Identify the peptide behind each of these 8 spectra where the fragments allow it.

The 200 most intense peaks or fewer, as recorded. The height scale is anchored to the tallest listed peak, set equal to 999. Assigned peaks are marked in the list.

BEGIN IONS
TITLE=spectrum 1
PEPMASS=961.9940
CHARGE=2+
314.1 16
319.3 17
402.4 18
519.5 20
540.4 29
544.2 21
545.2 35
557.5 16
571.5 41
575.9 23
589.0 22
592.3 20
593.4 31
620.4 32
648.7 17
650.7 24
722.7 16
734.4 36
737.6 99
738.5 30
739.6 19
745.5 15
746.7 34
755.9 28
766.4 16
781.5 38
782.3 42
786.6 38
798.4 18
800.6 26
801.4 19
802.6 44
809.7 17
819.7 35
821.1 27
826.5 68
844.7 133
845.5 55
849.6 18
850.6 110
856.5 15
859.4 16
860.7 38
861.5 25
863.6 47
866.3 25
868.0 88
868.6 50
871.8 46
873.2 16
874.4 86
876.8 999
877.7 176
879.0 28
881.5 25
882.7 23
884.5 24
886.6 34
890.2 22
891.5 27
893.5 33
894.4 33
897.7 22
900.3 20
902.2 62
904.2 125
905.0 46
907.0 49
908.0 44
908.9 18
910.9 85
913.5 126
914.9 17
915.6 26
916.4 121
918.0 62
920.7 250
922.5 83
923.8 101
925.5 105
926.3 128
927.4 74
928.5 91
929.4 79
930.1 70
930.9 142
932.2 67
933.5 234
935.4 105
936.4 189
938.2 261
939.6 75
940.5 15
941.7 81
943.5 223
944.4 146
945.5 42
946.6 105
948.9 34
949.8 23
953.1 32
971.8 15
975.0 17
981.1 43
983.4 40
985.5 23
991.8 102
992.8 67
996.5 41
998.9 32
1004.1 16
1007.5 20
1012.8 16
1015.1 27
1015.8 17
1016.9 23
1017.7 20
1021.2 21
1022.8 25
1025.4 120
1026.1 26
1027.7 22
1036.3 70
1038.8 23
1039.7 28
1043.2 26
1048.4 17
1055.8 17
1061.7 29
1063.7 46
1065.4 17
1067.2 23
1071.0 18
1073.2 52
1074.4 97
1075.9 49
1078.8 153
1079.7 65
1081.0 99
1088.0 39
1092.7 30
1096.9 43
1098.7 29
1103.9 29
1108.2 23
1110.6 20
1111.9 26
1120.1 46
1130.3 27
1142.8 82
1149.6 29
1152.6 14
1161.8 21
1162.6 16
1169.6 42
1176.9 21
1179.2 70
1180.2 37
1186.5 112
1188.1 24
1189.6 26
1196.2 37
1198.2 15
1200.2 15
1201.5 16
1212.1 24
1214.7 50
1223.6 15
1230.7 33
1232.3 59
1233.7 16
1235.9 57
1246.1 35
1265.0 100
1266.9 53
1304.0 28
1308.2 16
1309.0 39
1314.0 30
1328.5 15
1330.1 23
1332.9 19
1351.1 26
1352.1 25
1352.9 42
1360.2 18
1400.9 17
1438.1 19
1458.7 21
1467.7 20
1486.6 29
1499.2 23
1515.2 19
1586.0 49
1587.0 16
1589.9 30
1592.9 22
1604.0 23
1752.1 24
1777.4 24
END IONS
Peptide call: unknown

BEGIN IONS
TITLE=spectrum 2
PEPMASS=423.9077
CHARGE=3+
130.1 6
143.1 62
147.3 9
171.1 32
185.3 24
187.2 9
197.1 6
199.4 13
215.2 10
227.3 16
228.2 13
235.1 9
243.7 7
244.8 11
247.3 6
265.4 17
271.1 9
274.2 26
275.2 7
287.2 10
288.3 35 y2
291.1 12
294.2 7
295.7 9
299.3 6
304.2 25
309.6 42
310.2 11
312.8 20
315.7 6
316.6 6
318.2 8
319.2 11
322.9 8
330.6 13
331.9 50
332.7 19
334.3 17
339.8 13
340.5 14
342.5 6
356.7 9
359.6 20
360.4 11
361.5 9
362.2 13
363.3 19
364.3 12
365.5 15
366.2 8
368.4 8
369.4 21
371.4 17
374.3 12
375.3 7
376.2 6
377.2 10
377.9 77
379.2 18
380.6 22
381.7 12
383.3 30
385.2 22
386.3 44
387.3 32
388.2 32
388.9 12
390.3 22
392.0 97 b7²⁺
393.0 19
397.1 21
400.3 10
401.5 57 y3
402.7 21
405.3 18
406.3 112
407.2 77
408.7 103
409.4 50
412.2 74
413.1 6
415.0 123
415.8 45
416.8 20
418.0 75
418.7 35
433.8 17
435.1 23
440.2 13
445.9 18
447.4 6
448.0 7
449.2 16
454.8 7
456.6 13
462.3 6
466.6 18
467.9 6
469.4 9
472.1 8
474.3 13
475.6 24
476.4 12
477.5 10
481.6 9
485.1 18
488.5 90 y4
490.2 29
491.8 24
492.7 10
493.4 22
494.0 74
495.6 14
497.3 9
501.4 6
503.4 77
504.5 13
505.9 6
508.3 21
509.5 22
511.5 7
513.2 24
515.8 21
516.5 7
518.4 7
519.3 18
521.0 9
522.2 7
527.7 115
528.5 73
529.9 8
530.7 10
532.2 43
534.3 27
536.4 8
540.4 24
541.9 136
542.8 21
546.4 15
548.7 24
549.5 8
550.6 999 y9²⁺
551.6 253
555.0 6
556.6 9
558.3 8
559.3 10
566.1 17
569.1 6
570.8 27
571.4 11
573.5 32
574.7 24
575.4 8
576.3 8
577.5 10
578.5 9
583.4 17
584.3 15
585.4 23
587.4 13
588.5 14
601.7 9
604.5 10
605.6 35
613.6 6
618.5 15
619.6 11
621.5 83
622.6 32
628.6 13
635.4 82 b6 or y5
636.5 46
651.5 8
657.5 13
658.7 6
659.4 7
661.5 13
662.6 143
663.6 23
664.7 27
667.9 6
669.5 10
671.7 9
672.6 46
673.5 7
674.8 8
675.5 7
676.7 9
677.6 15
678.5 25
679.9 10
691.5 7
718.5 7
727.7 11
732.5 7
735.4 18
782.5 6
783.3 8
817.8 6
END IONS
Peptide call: GLNNHVFSLLR (tentative, 45%)

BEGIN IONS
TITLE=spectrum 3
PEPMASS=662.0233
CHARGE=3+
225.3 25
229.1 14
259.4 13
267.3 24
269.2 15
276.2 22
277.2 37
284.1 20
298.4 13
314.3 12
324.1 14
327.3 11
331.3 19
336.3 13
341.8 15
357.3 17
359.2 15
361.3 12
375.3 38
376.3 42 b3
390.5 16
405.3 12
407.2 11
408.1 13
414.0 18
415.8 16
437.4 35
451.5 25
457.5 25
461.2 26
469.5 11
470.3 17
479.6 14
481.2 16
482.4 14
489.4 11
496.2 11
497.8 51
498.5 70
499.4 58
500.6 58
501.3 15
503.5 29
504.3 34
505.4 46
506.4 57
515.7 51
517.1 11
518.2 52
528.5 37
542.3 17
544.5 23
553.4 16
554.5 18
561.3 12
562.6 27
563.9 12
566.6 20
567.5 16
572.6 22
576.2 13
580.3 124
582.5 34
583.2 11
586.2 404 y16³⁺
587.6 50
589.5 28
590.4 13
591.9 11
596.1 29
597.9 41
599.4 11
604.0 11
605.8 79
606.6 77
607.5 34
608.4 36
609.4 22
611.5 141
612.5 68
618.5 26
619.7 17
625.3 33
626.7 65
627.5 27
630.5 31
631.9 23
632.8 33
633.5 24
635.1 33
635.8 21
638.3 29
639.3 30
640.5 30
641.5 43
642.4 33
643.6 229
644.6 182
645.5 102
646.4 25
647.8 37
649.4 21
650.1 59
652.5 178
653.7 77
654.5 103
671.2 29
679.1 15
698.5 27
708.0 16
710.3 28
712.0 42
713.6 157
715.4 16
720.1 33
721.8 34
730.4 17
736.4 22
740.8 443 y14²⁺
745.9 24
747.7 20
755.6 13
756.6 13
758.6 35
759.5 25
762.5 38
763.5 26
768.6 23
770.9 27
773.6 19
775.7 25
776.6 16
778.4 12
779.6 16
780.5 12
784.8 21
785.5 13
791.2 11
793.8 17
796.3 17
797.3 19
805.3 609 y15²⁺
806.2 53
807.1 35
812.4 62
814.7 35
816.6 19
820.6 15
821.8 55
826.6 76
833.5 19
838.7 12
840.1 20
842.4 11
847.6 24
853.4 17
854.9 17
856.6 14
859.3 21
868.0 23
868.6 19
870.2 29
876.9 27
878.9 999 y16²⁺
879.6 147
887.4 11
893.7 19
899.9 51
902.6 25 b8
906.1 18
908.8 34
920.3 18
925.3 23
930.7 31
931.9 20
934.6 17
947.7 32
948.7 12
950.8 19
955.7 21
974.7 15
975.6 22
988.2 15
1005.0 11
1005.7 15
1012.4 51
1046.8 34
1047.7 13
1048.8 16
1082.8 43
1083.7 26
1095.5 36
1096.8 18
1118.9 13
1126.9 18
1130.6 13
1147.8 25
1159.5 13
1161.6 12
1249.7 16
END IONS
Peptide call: DLFEGVLQAGSTIVEHLR (fairly confident, 85%)

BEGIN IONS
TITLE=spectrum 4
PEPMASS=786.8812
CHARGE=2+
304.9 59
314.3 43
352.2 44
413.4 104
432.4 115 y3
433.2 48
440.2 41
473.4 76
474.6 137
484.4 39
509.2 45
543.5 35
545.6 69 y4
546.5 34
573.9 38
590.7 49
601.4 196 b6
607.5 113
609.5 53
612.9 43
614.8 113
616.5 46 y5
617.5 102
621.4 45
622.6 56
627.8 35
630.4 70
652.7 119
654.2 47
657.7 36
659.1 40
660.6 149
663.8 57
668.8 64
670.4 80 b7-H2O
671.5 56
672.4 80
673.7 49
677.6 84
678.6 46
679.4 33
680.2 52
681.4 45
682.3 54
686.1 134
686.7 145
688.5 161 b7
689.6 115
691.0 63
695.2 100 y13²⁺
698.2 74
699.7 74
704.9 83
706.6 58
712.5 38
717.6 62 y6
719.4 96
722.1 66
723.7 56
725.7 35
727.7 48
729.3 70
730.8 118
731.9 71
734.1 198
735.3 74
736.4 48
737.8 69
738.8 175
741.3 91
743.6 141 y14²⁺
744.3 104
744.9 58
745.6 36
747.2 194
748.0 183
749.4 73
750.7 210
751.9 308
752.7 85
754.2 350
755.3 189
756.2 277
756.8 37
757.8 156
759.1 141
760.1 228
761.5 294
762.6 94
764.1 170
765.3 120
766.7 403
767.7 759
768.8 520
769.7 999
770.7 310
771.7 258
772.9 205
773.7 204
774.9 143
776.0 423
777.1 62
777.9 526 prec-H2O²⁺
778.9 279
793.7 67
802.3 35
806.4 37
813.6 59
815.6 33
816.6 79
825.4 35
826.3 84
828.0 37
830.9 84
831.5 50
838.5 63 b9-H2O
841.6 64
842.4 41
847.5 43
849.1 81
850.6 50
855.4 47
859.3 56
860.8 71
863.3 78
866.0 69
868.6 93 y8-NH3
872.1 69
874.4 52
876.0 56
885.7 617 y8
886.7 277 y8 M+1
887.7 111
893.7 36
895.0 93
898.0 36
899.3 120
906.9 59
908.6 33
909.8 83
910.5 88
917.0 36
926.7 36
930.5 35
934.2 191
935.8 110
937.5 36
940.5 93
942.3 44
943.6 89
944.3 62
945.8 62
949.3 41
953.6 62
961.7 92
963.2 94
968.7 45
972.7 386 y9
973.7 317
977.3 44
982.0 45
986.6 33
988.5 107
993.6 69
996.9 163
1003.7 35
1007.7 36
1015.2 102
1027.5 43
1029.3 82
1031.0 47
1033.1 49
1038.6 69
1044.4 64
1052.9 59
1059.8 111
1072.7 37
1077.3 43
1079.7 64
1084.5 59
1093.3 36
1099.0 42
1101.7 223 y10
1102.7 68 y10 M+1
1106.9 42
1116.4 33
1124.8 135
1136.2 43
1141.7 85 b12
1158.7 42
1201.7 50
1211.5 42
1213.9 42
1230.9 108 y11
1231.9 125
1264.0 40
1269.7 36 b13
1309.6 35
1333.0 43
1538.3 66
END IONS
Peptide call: SPSAEESPATAIQER (tentative, 40%)

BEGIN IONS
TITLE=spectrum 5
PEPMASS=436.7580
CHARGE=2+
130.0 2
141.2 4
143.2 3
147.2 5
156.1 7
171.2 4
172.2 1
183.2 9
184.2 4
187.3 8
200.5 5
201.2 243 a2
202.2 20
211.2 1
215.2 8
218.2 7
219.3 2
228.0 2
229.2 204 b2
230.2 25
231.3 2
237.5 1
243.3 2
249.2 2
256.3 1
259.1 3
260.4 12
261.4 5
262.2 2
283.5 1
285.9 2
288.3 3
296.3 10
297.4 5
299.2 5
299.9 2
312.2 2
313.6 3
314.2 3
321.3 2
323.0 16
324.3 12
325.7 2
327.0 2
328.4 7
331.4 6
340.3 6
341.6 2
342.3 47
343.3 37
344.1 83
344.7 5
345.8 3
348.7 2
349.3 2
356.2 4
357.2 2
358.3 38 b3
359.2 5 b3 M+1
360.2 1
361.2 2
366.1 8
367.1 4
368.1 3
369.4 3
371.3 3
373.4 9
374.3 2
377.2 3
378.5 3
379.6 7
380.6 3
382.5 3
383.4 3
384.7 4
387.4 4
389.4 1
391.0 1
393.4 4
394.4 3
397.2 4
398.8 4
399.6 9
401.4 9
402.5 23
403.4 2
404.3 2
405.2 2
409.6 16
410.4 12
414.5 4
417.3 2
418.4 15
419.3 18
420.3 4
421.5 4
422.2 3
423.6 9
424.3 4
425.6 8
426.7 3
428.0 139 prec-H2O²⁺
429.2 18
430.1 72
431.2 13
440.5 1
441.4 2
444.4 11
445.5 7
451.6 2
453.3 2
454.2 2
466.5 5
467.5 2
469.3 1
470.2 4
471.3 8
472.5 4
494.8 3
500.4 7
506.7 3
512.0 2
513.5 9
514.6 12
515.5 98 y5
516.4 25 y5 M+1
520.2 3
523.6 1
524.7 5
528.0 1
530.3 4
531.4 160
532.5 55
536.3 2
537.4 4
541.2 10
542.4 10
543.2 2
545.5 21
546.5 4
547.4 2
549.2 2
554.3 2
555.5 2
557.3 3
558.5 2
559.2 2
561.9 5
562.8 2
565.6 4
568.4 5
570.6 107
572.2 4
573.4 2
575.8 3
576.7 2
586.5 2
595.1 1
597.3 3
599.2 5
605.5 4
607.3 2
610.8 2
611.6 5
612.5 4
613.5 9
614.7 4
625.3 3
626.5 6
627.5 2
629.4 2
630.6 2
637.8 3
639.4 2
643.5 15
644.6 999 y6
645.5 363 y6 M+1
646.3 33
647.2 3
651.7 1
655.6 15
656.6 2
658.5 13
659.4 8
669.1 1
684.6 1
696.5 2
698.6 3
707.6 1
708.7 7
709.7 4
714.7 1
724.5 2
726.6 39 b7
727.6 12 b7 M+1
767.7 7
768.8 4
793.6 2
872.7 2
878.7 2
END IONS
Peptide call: DIEAALLK (leaning, 65%); else DLIEAIAK (doubtful, 5%)
The evidence is split between these peptides.

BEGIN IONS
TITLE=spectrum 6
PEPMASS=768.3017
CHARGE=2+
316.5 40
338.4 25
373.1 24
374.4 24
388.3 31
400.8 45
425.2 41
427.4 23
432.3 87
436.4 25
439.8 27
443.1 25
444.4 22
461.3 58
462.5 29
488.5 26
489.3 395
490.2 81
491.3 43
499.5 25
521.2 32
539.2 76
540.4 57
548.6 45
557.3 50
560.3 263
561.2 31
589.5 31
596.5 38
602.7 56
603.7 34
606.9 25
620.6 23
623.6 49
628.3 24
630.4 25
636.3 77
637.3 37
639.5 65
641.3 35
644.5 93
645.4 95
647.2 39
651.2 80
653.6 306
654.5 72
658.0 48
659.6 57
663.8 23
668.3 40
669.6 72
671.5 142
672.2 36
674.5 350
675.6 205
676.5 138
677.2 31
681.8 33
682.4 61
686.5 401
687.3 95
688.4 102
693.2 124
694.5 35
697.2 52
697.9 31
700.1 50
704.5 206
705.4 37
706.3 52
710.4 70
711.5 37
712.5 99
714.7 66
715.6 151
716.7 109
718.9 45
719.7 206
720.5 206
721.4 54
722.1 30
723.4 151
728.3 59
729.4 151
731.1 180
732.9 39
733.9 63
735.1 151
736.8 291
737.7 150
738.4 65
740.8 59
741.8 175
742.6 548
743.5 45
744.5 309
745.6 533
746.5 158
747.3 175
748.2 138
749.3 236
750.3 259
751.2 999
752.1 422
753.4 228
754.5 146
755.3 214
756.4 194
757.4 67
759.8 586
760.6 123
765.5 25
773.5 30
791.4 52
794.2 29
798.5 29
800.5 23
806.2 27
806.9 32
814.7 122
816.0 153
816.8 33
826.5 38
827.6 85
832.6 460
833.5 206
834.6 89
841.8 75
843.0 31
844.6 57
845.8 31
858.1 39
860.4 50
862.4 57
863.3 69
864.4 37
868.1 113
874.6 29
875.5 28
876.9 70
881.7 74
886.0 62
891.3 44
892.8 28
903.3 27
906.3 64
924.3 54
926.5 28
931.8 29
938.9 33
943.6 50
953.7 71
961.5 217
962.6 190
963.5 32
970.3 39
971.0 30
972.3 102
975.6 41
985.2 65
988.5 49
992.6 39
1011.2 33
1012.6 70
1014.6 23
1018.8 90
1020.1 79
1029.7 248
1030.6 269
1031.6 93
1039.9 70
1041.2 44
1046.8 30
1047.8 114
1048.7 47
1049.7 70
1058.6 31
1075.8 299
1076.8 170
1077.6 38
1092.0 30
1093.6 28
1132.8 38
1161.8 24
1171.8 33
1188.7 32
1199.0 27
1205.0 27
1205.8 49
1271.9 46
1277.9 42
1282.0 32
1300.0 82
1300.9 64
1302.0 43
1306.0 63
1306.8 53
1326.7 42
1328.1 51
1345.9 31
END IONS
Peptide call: not identified

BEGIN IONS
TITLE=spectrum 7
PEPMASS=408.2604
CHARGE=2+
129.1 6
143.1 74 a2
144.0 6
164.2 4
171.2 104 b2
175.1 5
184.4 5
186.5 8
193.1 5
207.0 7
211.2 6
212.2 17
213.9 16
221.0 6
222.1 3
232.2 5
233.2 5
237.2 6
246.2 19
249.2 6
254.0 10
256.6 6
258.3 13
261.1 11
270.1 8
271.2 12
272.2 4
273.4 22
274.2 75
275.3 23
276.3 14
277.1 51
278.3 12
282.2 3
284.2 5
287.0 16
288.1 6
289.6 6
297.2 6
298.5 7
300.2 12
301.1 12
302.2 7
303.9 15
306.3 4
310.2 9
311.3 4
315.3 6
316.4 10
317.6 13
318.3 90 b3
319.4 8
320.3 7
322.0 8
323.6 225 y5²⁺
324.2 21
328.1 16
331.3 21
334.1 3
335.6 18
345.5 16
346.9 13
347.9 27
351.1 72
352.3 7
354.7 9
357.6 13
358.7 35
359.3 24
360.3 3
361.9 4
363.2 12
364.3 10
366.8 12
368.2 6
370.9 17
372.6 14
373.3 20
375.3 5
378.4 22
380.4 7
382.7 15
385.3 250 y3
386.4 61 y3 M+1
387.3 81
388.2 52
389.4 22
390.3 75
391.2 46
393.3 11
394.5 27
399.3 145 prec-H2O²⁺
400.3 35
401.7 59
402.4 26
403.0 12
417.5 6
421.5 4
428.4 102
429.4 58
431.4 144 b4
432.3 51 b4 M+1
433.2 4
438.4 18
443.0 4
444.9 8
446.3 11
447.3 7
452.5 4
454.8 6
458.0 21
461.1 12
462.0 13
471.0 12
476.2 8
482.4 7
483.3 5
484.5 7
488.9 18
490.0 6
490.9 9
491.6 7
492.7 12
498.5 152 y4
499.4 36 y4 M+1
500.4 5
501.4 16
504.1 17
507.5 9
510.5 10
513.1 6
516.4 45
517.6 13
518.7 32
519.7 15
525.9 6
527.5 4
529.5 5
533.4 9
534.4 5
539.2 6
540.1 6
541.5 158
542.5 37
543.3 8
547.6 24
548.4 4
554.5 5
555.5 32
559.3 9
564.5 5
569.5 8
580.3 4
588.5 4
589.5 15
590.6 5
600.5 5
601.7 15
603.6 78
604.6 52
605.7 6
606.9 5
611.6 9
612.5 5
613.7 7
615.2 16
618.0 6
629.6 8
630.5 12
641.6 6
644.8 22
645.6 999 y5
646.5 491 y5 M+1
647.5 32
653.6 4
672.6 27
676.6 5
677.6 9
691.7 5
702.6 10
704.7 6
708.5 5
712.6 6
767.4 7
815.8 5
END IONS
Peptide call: AVFLPLR (tentative, 40%)

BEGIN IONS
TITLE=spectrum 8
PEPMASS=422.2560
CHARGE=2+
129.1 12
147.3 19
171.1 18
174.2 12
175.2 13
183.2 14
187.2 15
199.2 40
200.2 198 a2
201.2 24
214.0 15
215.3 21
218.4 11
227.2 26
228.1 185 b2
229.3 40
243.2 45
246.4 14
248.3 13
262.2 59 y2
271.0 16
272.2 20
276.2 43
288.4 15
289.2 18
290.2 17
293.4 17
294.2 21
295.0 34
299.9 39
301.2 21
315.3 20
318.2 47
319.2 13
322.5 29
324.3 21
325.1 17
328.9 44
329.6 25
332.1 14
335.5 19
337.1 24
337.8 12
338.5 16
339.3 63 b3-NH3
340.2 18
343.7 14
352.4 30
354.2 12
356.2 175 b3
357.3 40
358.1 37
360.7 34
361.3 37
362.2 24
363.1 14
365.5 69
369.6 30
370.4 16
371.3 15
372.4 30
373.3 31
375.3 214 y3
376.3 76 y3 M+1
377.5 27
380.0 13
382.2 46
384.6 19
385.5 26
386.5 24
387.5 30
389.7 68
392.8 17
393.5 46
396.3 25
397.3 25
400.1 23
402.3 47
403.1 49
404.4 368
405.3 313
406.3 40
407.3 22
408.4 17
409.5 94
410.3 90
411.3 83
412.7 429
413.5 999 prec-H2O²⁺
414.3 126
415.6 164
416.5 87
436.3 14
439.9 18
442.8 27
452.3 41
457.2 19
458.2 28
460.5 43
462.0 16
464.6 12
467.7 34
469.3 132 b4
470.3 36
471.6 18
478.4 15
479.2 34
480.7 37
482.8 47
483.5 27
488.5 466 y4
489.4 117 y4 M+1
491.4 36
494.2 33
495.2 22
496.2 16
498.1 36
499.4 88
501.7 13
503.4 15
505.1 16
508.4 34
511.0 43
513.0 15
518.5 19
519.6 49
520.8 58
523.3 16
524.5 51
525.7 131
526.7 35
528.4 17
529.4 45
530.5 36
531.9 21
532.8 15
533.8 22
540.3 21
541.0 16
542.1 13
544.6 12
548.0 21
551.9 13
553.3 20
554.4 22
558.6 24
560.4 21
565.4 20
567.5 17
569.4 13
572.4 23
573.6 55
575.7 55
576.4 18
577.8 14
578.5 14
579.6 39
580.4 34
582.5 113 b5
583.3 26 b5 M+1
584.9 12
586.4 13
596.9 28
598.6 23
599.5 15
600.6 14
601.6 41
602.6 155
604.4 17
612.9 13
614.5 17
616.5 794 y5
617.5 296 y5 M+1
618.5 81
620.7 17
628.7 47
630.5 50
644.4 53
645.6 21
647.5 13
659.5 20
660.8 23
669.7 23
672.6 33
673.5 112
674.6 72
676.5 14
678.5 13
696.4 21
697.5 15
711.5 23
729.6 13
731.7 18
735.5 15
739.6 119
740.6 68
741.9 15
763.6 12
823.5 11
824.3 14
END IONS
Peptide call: NLQILSR (leaning, 65%)

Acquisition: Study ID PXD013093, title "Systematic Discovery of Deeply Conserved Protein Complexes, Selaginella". The sample under study is from Selaginella moellendorffii. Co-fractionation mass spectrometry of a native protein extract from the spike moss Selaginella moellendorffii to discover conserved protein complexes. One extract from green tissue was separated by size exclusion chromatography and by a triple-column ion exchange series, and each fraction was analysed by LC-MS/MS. Native extract in Tris/NaCl/NP40 buffer; SEC or triple-column ion exchange (PolyWax, PolyWax, PolyCAT) HPLC fractionation; SP3 or ultrafiltration buffer exchange, reduction/alkylation, trypsin digest, C18 desalting; 75 min data-dependent LC-MS/MS on Orbitrap Fusion/Lumos. Proteolysis was carried out with trypsin. Source instrument: Orbitrap Fusion Lumos. The fragment scans are low resolution (about ±0.5 m/z).